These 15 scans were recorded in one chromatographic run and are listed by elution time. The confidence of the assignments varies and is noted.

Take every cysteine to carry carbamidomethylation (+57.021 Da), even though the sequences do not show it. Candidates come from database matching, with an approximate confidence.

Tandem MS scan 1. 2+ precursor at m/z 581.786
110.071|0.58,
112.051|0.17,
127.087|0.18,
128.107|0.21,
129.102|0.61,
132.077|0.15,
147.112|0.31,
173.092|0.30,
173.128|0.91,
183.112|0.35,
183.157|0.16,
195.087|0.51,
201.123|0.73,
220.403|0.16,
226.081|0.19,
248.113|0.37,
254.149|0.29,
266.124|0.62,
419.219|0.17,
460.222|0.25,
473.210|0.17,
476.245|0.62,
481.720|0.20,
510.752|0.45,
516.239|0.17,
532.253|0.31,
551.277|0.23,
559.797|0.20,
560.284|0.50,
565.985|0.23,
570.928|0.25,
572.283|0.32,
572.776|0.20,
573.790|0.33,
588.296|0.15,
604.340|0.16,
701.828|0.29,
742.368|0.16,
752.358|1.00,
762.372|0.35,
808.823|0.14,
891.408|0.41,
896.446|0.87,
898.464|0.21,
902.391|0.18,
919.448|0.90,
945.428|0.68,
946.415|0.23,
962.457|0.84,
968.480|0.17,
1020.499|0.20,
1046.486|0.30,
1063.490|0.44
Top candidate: VTAEDK(carb)GTGNK 45%; something unlisted 55%
Precursor neutral mass: 1161.557 Da
What each peak is: a2 173.128 | y9 962.457 | b2 201.123 | y9-NH3 945.428 | y5 476.245 | y1-H2O 129.102 | y10 1063.490 | y8 891.408 | b2-H2O 183.112 | y7 762.372 | y1 147.112 | y10++ 532.253 | y10-NH3 1046.486 | b3-H2O 254.149 | parent-H2O++ 572.776 | y9-NH3++ 473.210 | b5 516.239 | y4 419.219

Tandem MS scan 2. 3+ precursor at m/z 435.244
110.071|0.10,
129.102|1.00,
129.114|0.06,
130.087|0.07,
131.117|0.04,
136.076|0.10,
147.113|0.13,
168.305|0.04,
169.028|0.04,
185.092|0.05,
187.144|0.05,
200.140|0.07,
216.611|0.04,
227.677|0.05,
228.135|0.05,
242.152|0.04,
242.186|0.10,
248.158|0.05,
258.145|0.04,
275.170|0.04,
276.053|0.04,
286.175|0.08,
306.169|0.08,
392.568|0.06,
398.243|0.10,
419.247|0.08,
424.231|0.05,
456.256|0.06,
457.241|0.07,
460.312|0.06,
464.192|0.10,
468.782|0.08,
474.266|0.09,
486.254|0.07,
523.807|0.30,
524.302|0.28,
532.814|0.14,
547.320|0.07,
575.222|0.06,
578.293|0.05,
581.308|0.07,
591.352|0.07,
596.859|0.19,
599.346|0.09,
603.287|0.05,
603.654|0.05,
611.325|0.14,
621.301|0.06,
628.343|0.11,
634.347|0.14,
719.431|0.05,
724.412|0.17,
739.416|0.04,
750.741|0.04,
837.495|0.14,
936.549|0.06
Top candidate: LKDELASTK(carb)QK 90%
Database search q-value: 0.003
Precursor neutral mass: 1302.710 Da
What each peak is: y1-H2O 129.102 | y5 634.347 | y1 147.113 | b2 242.186 | b5 599.346 | y8++ 474.266 | y1-NH3 130.087 | b4 486.254 | y4 547.320 | y2-NH3 258.145 | y2 275.170

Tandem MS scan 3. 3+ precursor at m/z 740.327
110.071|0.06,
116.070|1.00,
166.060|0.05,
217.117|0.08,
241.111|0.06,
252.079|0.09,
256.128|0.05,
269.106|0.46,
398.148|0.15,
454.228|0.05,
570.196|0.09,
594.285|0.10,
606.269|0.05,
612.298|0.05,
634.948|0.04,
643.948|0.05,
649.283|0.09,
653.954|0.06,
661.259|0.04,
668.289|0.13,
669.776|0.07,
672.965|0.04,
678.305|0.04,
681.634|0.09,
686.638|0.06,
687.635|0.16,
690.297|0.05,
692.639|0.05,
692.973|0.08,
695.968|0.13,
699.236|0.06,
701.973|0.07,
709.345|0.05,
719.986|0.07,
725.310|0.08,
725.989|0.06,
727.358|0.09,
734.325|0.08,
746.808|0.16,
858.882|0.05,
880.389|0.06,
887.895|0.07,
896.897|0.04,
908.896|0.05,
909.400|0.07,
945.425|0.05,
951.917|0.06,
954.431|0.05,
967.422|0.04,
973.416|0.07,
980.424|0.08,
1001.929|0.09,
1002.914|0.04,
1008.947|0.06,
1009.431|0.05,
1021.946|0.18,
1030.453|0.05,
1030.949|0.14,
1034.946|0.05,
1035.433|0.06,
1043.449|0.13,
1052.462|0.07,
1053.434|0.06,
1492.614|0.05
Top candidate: MHEGDEGPGHHHK(carb)PGLGEGTP 90%
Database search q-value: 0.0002
Precursor neutral mass: 2217.959 Da
What each peak is: y1 116.070 | b2 269.106 | b13++ 746.808 | b3 398.148 | b20-H2O++ 1043.449 | b19++ 1001.929 | b5 570.196 | y8 727.358 | y2 217.117 | parent-H2O+++ 734.325 | b17++ 13C 909.400 | b18++ 973.416 | b20++ 1052.462 | b16++ 880.389 | b6 699.236 | a2 241.111 | imm. H 110.071 | y7-H2O 612.298 | int. PGLGE 454.228 | b17++ 908.896 | y8-H2O 709.345 | y3-H2O 256.128 | b13 1492.614 | b12++ 661.259 | y19-NH3++ 967.422

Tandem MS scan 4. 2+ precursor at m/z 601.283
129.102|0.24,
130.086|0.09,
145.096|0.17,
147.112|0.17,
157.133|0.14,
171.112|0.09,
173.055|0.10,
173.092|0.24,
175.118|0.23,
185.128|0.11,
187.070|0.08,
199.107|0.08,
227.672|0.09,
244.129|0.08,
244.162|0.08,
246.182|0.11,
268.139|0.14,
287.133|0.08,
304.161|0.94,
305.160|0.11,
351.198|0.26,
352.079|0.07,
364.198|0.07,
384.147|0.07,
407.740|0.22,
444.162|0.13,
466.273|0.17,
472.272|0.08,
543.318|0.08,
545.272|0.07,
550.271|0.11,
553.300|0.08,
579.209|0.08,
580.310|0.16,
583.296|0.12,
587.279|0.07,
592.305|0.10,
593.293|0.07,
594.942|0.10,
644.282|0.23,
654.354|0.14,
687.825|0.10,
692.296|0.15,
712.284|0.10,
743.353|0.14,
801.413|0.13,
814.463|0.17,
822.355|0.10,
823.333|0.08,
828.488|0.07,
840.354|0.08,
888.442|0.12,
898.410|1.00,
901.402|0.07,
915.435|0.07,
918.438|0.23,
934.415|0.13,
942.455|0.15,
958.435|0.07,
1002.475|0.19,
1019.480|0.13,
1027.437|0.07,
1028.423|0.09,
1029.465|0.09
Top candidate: (pyro)-ERLELCDER 40%; something unlisted 60%
Precursor neutral mass: 1200.551 Da
What each peak is: b7 898.410 | y2 304.161 | y1 175.118 | y5 692.296 | b2 268.139 | y7 934.415 | y2-NH3 287.133 | y4 579.209 | b8 1027.437 | b3-NH3 364.198

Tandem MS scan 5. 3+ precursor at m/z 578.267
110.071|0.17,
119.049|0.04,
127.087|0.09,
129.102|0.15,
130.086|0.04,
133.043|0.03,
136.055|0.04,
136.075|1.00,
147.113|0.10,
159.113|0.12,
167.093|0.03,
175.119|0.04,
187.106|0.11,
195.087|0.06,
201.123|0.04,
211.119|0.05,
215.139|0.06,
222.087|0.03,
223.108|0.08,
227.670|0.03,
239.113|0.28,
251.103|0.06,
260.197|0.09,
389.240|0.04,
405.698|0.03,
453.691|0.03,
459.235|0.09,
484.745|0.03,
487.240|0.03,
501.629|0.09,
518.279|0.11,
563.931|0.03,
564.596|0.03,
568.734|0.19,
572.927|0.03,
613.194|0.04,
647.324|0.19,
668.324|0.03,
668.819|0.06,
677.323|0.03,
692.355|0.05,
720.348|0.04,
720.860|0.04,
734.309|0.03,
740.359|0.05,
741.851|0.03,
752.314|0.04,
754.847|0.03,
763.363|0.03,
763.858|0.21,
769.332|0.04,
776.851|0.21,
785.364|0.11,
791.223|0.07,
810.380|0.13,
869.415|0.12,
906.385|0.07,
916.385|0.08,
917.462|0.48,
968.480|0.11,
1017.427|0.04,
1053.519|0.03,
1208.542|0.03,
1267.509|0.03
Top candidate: YSEKEDK(carb)YEEEIK 85%; something unlisted 15%
Precursor neutral mass: 1731.779 Da
What each peak is: imm. Y 136.075 | y12-NH3++ 776.851 | y5 647.324 | y1-H2O 129.102 | y6 810.380 | y12++ 785.364 | y4 518.279 | y1 147.113 | y2 260.197 | a2 223.108 | b7-NH3 906.385 | y10-NH3++ 668.819 | b2 251.103 | y1-NH3 130.086 | b6 752.314 | y3 389.240 | y10++ 677.323 | y6++ 405.698 | b6-H2O 734.309 | y9-NH3 1208.542 | y11++ 741.851 | b7-NH3++ 453.691 | y10-H2O++ 668.324

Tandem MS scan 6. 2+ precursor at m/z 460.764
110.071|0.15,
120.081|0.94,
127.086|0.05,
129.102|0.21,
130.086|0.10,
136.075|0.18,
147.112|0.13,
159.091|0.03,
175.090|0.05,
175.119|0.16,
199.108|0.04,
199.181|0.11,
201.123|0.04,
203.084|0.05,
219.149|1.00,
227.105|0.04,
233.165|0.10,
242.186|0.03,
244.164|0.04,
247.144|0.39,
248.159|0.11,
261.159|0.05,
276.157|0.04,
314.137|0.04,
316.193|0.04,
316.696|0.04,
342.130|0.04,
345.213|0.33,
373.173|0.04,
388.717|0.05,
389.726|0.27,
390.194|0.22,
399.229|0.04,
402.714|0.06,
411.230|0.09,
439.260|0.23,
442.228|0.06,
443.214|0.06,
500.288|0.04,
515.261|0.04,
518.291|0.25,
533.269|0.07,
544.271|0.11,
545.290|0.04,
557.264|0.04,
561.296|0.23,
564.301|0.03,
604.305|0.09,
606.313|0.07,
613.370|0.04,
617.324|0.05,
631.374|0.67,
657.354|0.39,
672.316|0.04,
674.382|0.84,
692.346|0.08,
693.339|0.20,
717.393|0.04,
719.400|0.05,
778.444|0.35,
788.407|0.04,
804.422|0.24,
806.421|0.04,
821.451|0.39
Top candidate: VFLK(carb)NEK 90%
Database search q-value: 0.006
Precursor neutral mass: 919.513 Da
What each peak is: a2 219.149 | imm. F 120.081 | y5 674.382 | y6 821.451 | b2 247.144 | y5-NH3 657.354 | y6-NH3 804.422 | y4 561.296 | y3 390.194 | y1-H2O 129.102 | y1 147.112 | y4-NH3 544.271 | y1-NH3 130.086 | int. FL-CO 233.165 | y6++ 411.230 | y6-NH3++ 402.714 | int. FL 261.159 | y3-NH3 373.173 | y2 276.157

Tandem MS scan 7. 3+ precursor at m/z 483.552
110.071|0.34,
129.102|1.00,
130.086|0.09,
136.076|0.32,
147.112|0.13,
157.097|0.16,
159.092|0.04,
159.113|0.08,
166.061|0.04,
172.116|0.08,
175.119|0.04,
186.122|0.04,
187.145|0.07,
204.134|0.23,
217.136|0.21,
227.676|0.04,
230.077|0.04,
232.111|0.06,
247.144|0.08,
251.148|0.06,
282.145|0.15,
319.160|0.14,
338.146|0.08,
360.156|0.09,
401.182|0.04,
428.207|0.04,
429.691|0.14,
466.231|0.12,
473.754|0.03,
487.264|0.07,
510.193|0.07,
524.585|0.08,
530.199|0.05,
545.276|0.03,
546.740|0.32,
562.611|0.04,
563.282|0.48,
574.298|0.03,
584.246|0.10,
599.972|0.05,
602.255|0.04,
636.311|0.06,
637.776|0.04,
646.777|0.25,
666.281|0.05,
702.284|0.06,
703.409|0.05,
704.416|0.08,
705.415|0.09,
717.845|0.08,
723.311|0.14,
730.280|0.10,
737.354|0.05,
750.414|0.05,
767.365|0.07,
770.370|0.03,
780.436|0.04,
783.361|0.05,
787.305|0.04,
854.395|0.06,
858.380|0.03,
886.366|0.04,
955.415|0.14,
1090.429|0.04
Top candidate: GVAEHGDGYPFDGK 99%
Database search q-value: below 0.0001
Precursor neutral mass: 1447.634 Da
What each peak is: a2 129.102 | y5 563.282 | imm. H 110.071 | imm. Y 136.076 | y10++ 546.740 | y12++ 646.777 | y2 204.134 | b2 157.097 | y5++ 282.145 | y3 319.160 | y9 955.415 | b8 723.311 | y1 147.112 | y4 466.231 | int. PFD 360.156 | y1-NH3 130.086 | int. AEH 338.146 | b7 666.281 | y7 783.361 | y11-H2O++ 602.255 | y2-H2O 186.122 | b9 886.366 | y12-H2O++ 637.776 | int. GDG 230.077 | y5-H2O 545.276

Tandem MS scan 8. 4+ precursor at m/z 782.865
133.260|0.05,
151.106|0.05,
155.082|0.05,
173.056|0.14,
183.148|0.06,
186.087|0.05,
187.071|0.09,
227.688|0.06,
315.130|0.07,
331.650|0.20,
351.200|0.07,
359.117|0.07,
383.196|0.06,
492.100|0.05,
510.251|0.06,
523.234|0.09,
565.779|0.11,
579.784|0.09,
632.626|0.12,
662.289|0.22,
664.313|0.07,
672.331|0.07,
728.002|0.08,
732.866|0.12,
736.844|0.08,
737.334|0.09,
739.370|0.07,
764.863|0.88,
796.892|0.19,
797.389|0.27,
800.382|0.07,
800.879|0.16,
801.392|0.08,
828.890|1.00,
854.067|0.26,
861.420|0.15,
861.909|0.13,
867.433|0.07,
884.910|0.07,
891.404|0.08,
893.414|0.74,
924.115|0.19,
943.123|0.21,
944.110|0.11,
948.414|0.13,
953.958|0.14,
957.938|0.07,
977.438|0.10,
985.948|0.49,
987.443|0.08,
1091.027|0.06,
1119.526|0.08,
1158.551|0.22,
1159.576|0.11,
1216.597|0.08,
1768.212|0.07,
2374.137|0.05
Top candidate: GDEGPIGHQGPIGQEGAP(ox)GRP(ox)GSP(ox)GLP(ox)GM(ox)P(ox)GR 35%; something unlisted 65%
Precursor neutral mass: 3127.431 Da
What each peak is: y17++ 828.890 | y15++ 764.863 | y18++ 893.414 | y20++ 985.948 | y17-CH4SO++ 13C 797.389 | y26+++ 854.067 | b12 1158.551 | y6 662.289 | y29+++ 943.123 | y6++ 331.650 | y17-CH4SO++ 796.892 | y28+++ 924.115 | b17++ 800.879 | b2 173.056 | y20-CH4SO++ 953.958 | b10 948.414 | y15-CH4SO++ 732.866 | y20-NH3++ 977.438 | int. EG 187.071 | b12++ 579.784 | b11++ 523.234 | b15++ 736.844 | y23++ 1119.526 | b9 891.404 | y16++ 800.382 | b14++ 672.331 | int. GQE 315.130 | y18-NH3++ 884.910 | b4 359.117 | y22++ 1091.027 | y15+++ 510.251 | int. GP 155.082 | int. QG 186.087

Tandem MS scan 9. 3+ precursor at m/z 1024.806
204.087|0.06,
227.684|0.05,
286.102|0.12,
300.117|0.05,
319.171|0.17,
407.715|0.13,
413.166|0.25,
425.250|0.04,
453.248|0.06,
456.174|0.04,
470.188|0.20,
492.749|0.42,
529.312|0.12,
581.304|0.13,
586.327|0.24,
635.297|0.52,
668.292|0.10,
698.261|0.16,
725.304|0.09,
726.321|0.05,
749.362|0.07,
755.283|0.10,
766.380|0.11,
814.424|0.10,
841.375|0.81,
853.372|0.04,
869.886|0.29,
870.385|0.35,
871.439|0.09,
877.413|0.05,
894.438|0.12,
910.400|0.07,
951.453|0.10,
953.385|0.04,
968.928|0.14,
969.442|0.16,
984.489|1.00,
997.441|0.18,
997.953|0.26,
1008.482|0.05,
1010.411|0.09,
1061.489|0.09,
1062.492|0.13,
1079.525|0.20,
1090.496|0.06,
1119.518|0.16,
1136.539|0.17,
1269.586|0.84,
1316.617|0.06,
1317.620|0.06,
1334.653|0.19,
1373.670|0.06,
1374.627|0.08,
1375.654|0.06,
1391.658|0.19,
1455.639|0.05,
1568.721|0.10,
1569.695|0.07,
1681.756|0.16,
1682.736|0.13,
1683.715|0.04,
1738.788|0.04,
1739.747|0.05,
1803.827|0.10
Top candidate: GPQGLQGQQGGAGPTGP(ox)P(ox)GEP(ox)GDP(ox)GPMGPIGSR 75%; something unlisted 25%
Precursor neutral mass: 3071.396 Da
What each peak is: y10 984.489 | y13 1269.586 | y17++ 841.375 | y13++ 635.297 | y10++ 492.749 | y18++ 13C 870.385 | y18++ 869.886 | int. P(ox)P(ox)GE 413.166 | y6 586.327 | int. P(ox)GEP(ox)G 470.188 | b12 1079.525 | b16 1391.658 | b15 1334.653 | y21++ 997.441 | b13 1136.539 | y3 319.171 | y17 1681.756 | b13-NH3 1119.518 | y20++ 968.928 | y8++ 407.715 | b6 581.304 | b12-NH3 1062.492 | b9 894.438 | int. P(ox)GD 286.102 | y5 529.312 | b8 766.380 | y16 1568.721 | b20 1803.827 | y8 814.424 | b10 951.453 | y23++ 1061.489 | y9 871.439 | b16-NH3 1374.627 | b8-NH3 749.362 | b16-H2O 1373.670 | b5 453.248 | b15-NH3 1317.620 | b15-H2O 1316.617 | int. P(ox)GE 300.117 | b11 1008.482 | y15 1455.639 | b9-NH3 877.413 | int. P(ox)GDP(ox)G 456.174 | a5 425.250 | y18 1738.788

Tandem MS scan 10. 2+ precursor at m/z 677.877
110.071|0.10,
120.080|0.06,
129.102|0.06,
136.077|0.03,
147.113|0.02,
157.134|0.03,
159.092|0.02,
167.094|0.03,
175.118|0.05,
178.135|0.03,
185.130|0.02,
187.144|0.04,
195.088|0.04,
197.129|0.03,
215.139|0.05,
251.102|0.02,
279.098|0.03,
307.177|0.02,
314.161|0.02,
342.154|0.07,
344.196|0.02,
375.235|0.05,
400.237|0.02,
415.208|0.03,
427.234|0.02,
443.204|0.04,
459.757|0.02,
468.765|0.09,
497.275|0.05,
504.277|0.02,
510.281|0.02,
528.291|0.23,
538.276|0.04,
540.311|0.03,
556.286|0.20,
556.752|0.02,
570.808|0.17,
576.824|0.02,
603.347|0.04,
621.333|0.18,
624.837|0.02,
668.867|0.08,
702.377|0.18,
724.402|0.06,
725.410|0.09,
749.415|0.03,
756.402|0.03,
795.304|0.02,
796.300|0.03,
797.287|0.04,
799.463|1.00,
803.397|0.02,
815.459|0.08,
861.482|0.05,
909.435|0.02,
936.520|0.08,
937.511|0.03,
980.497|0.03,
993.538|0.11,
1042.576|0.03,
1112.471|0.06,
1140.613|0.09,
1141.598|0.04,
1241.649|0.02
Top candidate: ITFGHPVVESLR 99%
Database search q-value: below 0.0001
Precursor neutral mass: 1353.739 Da
What each peak is: y7 799.463 | a5 528.291 | b5 556.286 | y11++ 621.333 | y10++ 570.808 | y9 993.538 | imm. H 110.071 | y10 1140.613 | y8++ 468.765 | parent-H2O++ 668.867 | y8 936.520 | int. FGH 342.154 | imm. F 120.080 | y3 375.235 | y1 175.118 | b2 215.139 | y9++ 497.275 | int. TFGH 443.204 | int. GH 195.088 | b5-H2O 538.276 | a2 187.144 | y5 603.347 | b2-H2O 197.129 | int. GH-CO 167.094 | y7++ 400.237 | y4 504.277 | y8-H2O++ 459.757 | y11 1241.649 | b3-H2O 344.196

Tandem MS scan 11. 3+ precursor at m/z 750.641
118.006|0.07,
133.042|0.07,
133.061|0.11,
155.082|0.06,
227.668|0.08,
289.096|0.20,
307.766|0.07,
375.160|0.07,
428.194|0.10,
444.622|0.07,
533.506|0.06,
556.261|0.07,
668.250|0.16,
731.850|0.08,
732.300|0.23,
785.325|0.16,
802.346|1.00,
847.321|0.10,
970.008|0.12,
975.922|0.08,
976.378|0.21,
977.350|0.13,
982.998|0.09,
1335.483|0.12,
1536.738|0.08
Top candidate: TGACQDVDECQAIPGLCQGGN 65%; TGACQDVDECQAIPGICQGGN 20%
Precursor neutral mass: 2248.901 Da
What each peak is (best match): y8 802.346 | b7 732.300 | b9 976.378 | int. CQ 289.096 | y8-NH3 785.325 | b12 1335.483 | y1 133.061 | b8 847.321 | int. PGLC 428.194 | y4 375.160 | imm. C(cam) 133.042 | int. PG 155.082

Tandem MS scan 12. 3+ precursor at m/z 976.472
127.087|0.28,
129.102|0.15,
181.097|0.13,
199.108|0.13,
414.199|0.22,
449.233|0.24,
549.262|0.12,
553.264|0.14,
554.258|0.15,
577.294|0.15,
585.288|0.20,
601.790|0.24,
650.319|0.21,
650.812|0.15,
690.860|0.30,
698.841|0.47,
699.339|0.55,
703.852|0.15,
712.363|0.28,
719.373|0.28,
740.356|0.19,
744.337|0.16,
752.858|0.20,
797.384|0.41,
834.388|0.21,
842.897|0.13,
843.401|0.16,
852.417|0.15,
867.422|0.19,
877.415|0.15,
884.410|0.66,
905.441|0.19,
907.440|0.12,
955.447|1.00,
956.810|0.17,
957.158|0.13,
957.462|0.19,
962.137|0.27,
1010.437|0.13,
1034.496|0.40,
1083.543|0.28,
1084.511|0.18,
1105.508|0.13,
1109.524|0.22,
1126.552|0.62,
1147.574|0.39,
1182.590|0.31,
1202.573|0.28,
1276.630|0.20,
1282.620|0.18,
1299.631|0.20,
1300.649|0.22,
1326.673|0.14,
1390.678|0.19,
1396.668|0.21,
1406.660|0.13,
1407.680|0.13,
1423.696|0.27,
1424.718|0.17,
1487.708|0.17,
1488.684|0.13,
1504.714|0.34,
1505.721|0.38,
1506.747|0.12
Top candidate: KGFSEGLWEIENNPTVK(carb)ASGYQSSQK 90%
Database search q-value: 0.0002
Precursor neutral mass: 2926.394 Da
What each peak is: y9 955.447 | y8 884.410 | y10 1126.552 | y7 797.384 | b9 1034.496 | b10 1147.574 | b13 13C 1505.721 | b13 1504.714 | b7 719.373 | y13++ 712.363 | y13 1423.696 | y4 449.233 | y10-NH3 1109.524 | b11 1276.630 | b13++ 752.858 | y6 740.356 | b12 1390.678 | b8 905.441 | b13-NH3 1487.708 | b15-NH3++ 843.401 | b13-NH3++ 744.337 | y5 577.294 | y13-NH3++ 703.852 | y1-H2O 129.102 | y12 1326.673 | b15-H2O++ 842.897 | int. PT-H2O 181.097 | int. PT 199.108 | b5 549.262

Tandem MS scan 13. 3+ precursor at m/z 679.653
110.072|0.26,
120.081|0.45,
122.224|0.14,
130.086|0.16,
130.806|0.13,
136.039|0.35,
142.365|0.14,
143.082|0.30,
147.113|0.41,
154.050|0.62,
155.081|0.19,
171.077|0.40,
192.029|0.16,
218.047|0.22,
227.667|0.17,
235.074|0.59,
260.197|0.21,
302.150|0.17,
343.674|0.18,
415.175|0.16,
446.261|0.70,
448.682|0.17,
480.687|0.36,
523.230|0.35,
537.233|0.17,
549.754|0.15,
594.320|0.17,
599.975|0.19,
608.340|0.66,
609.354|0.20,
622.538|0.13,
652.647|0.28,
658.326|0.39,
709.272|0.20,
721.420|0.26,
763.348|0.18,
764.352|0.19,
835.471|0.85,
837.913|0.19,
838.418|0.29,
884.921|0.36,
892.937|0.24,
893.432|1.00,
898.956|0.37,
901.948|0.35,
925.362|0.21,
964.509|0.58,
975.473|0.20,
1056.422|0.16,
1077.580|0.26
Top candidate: SM(ox)QNW(diox)HQLENLSNFIK 85%; something unlisted 15%
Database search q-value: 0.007
Precursor neutral mass: 2035.937 Da
What each peak is: y14-NH3++ 893.432 | y7 835.471 | y5 608.340 | b2 235.074 | y8 964.509 | imm. F 120.081 | y1 147.113 | b2-CH4SO 171.077 | parent-CH4SO+++ 658.326 | b7++ 480.687 | y14++ 901.948 | y13++ 13C 838.418 | y9 1077.580 | imm. H 110.072 | y6 721.420 | y14-H2O++ 892.937 | y2 260.197 | y15++ 975.473 | y13++ 837.913 | b8++ 537.233 | y10-H2O++ 594.320 | y1-NH3 130.086 | b8-NH3 1056.422

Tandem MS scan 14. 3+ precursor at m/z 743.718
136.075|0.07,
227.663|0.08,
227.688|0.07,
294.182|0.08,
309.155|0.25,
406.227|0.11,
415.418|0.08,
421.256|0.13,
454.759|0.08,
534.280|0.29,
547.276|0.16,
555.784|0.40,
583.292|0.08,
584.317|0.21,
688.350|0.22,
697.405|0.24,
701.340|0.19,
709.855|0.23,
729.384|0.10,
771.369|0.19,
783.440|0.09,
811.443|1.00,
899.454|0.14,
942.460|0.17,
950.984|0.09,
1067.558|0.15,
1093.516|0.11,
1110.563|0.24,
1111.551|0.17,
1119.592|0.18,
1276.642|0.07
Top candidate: VAIHYINPPNPAK(carb)DNFTFK 90%
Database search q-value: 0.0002
Precursor neutral mass: 2228.132 Da
What each peak is: b7 811.443 | y9++ 555.784 | int. NPP 309.155 | b6 697.405 | y9 1110.563 | y12++ 709.855 | b5 584.317 | y12-NH3++ 701.340 | y6 771.369 | b10 1119.592 | y7 942.460 | y9-NH3++ 547.276 | b4 421.256 | b7++ 406.227 | y9-NH3 1093.516 | y2 294.182 | b8++ 454.759 | imm. Y 136.075

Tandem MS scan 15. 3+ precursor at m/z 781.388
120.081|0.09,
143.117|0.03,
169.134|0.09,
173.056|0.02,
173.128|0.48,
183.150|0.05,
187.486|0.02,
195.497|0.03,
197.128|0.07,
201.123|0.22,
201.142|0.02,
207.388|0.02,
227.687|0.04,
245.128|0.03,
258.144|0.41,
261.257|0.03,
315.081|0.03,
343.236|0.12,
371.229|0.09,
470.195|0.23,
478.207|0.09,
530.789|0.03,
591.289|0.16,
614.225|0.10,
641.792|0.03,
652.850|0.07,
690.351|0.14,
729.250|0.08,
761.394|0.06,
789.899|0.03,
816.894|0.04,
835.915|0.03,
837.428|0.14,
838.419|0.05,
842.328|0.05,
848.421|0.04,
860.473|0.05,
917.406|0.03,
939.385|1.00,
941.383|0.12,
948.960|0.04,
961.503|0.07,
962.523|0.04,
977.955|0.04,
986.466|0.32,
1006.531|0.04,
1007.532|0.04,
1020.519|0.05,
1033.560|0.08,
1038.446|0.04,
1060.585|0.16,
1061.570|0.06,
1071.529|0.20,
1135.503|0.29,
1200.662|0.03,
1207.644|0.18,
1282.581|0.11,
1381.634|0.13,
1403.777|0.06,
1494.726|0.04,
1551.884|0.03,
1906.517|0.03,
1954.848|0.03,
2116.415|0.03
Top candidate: SLGLPENHIVFPVPIDQCIDG, carrying a sodium ion in place of a proton (+21.982 Da) at an undetermined site 90%
Precursor neutral mass: 2341.142 Da
What each peak is: y8 939.385 | a2 173.128 | b3 258.144 | y17++ 986.466 | y10 1135.503 | b2 201.123 | y19++ 1071.529 | b11 1207.644 | b10 1060.585 | int. PENHI 591.289 | int. PENHIV 690.351 | y12 1381.634 | a4 343.236 | y11 1282.581 | y5 614.225 | b4 371.229 | imm. F 120.081 | int. PV-CO 169.134 | int. PENH 478.207 | y6 729.250 | int. PV 197.128 | b12++ 652.850 | b9 961.503 | b13 1403.777 | y7 842.328 | y13 1494.726 | y9 1038.446 | b8 848.421 | y17-NH3++ 977.955 | b10++ 530.789 | int. FP 245.128

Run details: The analysed material came from Homo sapiens. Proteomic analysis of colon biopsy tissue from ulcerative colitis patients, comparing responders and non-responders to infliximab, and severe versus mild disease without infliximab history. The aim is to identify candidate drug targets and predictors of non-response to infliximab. Experimental condition: material: colon biopsy tissue; clinical group: severe ulcerative colitis; treatment: none (no infliximab history). Proteolysis: trypsin. Fragmentation: HCD; instrument: Orbitrap Exploris 480.